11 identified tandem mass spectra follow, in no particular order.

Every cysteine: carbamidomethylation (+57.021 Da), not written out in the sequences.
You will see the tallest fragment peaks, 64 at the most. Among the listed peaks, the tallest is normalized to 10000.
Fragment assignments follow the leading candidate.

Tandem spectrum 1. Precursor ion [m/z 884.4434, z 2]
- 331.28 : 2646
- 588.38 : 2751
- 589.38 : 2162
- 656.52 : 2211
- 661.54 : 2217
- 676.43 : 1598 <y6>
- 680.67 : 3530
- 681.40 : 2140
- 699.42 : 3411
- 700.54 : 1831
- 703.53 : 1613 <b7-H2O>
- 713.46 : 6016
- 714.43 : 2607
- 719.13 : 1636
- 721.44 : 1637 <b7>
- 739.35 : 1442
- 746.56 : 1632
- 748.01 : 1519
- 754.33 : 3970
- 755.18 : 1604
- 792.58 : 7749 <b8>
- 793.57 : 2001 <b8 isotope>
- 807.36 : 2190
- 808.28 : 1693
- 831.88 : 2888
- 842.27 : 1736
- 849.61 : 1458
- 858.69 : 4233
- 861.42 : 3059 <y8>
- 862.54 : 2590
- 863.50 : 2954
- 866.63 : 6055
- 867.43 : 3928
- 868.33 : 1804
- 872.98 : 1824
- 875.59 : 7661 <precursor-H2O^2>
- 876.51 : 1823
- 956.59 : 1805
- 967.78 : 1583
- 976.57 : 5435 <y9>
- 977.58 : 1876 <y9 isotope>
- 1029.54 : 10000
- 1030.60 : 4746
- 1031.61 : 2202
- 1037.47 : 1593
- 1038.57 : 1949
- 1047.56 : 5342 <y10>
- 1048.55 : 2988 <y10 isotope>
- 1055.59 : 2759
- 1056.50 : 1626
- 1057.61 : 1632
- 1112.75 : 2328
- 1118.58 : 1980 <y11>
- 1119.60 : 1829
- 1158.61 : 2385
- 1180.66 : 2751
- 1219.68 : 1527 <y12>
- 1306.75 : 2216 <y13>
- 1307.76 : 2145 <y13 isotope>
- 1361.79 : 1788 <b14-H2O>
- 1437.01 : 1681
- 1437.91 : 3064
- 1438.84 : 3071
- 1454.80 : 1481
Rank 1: SQVFSTAADGQTSVEIK - good, 90%; alternatively ALFDYEPTKDSGLPSK - speculative, 5%
Mods: none | Theoretical neutral mass: 1766.8687 Da | Precursor error: +2.0 ppm | Intensity explained: 28%

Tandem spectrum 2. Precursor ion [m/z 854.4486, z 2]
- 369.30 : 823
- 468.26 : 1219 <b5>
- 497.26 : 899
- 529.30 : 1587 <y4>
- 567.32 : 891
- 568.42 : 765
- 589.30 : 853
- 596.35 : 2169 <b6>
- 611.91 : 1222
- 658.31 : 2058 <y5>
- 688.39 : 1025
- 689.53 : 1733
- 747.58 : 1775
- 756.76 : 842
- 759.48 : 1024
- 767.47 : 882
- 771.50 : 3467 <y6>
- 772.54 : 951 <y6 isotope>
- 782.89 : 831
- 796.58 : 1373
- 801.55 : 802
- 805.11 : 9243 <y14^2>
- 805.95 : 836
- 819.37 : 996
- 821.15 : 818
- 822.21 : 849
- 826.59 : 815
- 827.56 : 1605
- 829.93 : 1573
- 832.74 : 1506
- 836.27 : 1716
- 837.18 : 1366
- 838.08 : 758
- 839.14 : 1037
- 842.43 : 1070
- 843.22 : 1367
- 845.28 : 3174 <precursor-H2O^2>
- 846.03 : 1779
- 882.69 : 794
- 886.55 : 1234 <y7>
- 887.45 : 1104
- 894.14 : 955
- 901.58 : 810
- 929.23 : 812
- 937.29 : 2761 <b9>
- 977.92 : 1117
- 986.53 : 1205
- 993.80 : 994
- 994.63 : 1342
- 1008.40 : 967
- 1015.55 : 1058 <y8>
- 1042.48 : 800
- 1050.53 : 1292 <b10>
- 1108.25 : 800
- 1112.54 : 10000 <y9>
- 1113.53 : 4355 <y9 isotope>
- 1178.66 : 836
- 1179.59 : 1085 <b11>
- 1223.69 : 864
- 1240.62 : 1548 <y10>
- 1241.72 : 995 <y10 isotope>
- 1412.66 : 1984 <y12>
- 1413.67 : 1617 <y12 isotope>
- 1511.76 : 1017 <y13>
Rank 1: VPVGDQPEDIELQIR - firm, 99%
Mods: none | Theoretical neutral mass: 1706.8839 Da | Precursor error: -0.7 ppm | Intensity explained: 53%

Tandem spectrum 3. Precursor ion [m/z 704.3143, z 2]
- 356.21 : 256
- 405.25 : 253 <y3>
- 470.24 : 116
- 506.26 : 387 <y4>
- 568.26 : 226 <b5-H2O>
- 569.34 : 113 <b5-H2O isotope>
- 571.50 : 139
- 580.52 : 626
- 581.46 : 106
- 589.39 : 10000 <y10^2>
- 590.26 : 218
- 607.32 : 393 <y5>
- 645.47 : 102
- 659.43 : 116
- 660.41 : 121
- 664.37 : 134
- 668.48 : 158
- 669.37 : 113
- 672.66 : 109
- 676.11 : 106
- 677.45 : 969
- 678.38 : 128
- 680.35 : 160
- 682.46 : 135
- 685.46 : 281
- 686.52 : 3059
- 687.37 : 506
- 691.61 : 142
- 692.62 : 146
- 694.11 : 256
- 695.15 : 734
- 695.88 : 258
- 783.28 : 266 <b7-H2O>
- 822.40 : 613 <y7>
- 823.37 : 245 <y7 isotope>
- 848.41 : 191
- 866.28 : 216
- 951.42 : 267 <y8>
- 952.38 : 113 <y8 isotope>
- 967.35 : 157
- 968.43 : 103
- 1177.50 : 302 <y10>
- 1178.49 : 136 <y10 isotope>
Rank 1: ETPEENTTTTER - firm, 99%
Mods: none | Theoretical neutral mass: 1406.6161 Da | Precursor error: -1.5 ppm | Intensity explained: 57%

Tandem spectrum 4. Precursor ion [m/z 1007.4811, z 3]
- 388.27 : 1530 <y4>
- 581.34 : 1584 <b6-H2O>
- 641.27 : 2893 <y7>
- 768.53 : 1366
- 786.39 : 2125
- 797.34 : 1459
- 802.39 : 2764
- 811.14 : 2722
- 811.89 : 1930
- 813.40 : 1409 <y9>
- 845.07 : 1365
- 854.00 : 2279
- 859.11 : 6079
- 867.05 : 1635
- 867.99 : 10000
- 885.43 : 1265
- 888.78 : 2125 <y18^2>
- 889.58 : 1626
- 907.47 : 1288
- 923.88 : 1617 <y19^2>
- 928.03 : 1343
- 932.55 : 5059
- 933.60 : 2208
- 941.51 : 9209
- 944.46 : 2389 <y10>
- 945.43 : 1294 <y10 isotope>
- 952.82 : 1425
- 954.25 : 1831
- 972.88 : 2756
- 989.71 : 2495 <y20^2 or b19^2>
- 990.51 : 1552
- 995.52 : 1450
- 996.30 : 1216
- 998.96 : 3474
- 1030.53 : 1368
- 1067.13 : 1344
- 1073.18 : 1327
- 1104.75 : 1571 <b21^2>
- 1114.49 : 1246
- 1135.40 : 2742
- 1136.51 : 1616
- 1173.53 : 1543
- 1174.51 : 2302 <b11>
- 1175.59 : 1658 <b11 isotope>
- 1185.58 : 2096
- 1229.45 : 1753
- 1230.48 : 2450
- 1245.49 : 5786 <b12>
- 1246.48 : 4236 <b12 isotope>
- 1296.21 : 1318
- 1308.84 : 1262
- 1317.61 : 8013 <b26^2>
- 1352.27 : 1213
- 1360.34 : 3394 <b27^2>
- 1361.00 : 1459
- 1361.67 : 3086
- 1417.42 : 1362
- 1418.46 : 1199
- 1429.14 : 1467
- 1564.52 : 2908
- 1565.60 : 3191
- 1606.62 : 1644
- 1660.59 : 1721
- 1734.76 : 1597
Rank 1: LPEATSSLDEMAPGTTFQTVMGDPGVSPGK - good, 90%
Mods: none | Theoretical neutral mass: 3019.4155 Da | Precursor error: +2.0 ppm | Intensity explained: 29%

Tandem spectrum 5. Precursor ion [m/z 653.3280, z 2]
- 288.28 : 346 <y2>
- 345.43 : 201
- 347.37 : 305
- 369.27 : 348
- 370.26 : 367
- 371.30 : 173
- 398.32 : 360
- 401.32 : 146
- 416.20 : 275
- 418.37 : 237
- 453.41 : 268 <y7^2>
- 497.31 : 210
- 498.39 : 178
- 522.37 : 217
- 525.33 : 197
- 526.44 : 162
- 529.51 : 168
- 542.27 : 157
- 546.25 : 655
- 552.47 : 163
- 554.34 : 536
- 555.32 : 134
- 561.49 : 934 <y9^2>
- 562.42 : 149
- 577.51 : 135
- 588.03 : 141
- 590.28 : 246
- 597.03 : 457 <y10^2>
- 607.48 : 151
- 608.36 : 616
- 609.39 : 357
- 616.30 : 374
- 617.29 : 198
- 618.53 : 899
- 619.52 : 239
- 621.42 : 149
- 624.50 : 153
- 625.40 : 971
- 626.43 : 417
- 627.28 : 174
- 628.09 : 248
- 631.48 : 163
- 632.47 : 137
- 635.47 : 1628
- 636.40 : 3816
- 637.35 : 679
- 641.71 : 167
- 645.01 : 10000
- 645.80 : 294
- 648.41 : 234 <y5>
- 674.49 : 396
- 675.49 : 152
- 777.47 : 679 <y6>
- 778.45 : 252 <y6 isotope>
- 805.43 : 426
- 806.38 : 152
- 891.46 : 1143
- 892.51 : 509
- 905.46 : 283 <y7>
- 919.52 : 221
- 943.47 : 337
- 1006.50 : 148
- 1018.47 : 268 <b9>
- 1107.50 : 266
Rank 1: LASEKECAELR - firm, 98%
Mods: only the fixed ones | Theoretical neutral mass: 1304.6395 Da | Precursor error: +1.5 ppm | Intensity explained: 11%

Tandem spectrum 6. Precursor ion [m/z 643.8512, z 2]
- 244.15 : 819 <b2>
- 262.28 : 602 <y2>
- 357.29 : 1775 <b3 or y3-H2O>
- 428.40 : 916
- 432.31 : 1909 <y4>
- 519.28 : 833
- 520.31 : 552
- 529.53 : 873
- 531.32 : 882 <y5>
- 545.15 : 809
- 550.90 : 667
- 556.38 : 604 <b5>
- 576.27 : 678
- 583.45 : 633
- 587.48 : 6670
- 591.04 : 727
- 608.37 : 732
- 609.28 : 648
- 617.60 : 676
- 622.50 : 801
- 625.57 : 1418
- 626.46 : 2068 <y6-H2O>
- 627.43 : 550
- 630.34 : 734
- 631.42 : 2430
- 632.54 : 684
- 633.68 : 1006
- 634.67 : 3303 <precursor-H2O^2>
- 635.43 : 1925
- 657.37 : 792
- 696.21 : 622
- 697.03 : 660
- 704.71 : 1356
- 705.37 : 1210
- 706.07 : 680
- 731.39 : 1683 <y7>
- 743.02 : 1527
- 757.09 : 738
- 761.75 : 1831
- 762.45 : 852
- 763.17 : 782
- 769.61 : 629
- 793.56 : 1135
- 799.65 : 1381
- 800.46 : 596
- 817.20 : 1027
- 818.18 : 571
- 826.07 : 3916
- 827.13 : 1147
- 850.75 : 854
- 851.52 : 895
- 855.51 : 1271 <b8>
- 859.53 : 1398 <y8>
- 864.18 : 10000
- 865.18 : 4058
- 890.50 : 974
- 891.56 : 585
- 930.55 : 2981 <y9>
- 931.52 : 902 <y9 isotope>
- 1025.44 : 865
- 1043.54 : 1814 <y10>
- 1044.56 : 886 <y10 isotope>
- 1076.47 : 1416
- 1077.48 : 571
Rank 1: NELAQSLVGLDK - firm, 99%
Mods: none | Theoretical neutral mass: 1285.6878 Da | Precursor error: +0.1 ppm | Intensity explained: 26%

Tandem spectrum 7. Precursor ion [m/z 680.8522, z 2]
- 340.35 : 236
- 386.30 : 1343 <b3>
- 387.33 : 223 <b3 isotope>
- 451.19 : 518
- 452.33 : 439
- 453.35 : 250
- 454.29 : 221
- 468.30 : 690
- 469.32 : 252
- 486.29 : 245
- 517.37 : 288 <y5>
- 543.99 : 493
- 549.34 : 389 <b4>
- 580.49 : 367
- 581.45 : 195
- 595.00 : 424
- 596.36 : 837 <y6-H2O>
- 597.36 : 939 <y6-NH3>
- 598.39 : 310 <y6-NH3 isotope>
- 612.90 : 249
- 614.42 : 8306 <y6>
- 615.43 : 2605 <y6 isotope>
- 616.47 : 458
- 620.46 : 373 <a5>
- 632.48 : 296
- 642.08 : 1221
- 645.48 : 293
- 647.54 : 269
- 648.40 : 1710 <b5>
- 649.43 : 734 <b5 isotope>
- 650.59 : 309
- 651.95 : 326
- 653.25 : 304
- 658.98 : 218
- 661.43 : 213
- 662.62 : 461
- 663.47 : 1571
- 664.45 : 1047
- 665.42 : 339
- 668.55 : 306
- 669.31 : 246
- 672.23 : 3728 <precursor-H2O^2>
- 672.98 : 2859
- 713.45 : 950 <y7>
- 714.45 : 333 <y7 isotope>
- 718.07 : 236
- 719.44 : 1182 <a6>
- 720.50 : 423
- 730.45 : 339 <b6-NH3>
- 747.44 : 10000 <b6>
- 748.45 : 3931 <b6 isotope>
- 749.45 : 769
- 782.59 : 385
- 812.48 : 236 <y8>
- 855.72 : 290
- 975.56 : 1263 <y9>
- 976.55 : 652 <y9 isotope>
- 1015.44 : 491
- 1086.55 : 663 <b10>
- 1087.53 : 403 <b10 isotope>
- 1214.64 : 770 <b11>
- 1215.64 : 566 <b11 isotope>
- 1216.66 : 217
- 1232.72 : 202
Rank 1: RNDYVVPGNAQK - firm, 99%
Mods: none | Theoretical neutral mass: 1359.6895 Da | Precursor error: +0.2 ppm | Intensity explained: 70%

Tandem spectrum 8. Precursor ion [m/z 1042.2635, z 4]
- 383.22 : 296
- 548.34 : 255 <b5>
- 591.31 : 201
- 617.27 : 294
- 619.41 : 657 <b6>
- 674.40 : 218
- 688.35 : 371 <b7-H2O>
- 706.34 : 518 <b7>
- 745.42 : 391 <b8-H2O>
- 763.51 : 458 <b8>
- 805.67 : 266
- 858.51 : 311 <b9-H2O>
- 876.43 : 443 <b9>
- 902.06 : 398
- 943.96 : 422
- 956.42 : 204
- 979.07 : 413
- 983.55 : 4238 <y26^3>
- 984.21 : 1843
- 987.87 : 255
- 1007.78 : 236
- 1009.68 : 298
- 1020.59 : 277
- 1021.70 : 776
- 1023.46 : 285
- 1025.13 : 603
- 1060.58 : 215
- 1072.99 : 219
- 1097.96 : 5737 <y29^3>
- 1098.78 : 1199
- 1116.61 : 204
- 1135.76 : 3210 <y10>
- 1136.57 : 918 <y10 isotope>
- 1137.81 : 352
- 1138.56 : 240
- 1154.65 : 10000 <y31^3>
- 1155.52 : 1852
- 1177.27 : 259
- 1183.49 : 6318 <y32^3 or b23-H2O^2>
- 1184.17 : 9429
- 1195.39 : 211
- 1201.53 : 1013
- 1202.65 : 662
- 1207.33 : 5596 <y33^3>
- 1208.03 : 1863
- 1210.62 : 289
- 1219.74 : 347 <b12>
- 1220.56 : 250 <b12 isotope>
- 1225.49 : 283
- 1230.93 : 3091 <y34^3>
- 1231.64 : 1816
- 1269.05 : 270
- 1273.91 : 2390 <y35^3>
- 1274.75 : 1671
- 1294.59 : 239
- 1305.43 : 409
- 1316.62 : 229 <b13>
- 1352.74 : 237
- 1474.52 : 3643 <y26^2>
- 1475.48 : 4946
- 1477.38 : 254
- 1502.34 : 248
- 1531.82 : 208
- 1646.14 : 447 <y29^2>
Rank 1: AFEEAASGIDDIPFGVTSEADLFKEYEVESDGIVLFKK - good, 90%
Mods: none | Theoretical neutral mass: 4165.0307 Da | Precursor error: -1.4 ppm | Intensity explained: 58%

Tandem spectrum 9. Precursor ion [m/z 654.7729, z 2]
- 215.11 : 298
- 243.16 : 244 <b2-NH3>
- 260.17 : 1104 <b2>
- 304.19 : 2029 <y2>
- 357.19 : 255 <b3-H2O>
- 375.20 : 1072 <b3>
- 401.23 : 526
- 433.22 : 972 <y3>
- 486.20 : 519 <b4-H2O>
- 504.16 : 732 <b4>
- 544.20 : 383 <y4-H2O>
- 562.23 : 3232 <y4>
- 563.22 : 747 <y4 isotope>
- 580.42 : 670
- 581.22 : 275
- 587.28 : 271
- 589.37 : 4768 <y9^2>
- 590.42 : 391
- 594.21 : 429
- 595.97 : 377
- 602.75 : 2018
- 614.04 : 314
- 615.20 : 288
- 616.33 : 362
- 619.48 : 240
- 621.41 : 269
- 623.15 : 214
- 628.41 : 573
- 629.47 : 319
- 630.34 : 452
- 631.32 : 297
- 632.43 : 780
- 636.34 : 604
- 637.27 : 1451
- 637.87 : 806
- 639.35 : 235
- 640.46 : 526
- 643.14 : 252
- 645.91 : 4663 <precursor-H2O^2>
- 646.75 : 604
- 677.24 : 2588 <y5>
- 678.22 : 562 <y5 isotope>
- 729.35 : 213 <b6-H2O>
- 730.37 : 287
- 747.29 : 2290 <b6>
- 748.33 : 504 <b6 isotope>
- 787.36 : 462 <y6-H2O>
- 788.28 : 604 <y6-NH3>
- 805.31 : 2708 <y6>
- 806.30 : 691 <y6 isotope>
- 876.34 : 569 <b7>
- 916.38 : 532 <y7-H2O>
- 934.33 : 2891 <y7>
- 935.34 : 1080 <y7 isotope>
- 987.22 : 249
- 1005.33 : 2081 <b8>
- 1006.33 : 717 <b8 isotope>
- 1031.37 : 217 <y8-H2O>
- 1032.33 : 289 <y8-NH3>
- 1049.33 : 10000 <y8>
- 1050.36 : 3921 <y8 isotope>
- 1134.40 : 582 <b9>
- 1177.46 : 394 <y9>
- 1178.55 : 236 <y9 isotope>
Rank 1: MKDEQDEEER - firm, 99%
Mods: none | Theoretical neutral mass: 1307.5300 Da | Precursor error: +1.0 ppm | Intensity explained: 79%

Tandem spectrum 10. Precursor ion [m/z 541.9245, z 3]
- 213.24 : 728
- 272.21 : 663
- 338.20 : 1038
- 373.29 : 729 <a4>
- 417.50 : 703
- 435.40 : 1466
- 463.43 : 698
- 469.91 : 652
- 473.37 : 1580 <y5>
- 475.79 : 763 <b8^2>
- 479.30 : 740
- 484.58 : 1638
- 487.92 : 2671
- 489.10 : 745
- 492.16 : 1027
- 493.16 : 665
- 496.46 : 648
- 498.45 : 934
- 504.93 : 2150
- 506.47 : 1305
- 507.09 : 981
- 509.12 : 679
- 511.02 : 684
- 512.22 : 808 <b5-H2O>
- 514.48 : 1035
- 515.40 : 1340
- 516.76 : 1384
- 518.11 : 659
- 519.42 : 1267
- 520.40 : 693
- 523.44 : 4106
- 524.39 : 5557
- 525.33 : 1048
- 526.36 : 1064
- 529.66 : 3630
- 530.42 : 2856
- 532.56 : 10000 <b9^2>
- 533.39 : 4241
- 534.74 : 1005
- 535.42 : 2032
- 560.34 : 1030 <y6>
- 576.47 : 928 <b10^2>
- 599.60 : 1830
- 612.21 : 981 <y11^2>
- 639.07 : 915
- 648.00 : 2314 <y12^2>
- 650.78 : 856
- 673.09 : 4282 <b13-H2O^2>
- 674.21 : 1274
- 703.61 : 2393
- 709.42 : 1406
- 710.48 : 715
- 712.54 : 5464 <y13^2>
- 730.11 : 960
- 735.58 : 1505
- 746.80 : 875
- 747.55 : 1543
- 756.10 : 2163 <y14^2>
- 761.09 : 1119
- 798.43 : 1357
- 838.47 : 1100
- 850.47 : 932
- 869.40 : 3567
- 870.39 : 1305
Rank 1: LSEAEKEYNSGGPSR - firm, 99%
Mods: none | Theoretical neutral mass: 1622.7536 Da | Precursor error: -1.2 ppm | Intensity explained: 29%

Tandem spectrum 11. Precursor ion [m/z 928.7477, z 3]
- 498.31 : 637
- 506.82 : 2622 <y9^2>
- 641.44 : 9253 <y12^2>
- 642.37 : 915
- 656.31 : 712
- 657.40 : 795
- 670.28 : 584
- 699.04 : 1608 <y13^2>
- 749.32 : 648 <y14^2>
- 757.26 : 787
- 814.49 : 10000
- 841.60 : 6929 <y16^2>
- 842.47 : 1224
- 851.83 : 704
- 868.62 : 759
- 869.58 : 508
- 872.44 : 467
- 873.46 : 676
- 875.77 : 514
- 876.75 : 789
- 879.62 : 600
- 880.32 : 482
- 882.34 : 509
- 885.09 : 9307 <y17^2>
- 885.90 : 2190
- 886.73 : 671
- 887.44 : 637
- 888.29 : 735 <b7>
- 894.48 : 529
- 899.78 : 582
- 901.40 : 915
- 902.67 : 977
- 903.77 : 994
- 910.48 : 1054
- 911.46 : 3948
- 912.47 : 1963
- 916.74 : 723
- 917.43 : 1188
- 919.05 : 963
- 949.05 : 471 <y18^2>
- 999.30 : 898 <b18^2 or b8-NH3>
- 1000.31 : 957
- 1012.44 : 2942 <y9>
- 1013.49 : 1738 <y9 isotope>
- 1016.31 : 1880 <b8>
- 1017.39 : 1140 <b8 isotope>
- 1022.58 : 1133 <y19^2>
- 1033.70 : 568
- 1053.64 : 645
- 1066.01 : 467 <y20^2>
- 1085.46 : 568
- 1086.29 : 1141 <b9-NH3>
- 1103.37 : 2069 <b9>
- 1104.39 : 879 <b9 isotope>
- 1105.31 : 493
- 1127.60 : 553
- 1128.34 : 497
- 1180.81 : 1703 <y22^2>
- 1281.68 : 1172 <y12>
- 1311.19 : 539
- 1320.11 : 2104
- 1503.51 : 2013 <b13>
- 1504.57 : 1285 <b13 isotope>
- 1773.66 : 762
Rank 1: FYNNDSFQSPSTDPGDPQQQEAALK - good, 90%
Mods: none | Theoretical neutral mass: 2783.2311 Da | Precursor error: -3.5 ppm | Intensity explained: 53%

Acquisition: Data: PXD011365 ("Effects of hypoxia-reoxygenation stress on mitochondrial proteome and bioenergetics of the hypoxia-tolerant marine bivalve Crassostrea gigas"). Derived from Magallana gigas. Enzyme: trypsin. Low-resolution MS/MS; allow 0.5 m/z on fragment masses.